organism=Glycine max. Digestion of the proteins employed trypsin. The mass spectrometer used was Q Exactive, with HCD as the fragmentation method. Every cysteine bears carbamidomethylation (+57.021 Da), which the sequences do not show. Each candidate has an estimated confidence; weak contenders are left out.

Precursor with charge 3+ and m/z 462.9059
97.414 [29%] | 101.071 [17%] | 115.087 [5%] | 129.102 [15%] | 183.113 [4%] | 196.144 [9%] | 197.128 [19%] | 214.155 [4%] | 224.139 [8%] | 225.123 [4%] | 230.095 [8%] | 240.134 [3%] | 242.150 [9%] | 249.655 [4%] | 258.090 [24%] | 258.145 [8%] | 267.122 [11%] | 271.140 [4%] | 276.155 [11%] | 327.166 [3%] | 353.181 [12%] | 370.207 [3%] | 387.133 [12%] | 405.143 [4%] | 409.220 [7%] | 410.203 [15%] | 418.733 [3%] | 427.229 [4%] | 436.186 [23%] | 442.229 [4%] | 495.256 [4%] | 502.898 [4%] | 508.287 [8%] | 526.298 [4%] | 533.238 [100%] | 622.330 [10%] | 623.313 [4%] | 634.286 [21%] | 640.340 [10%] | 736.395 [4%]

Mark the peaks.
101.071: a1
129.102: y1-H2O
214.155: a2
224.139: b2-H2O
225.123: b2-NH3
230.095: int(PC-CO)
242.150: b2
258.090: int(PC)
258.145: y2-H2O
267.122: y4++
271.140: int(GVN)
276.155: y2
353.181: b3-NH3
370.207: b3
387.133: int(PCE)
409.220: b4-H2O
410.203: b4-NH3
427.229: b4
436.186: y3
508.287: b5-H2O
526.298: b5
533.238: y4
622.330: b6-H2O
623.313: b6-NH3
634.286: y5
640.340: b6
736.395: b7-NH3

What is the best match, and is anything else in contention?
QLQGVNLTPCEK
Confidence in the match: very strong, 99%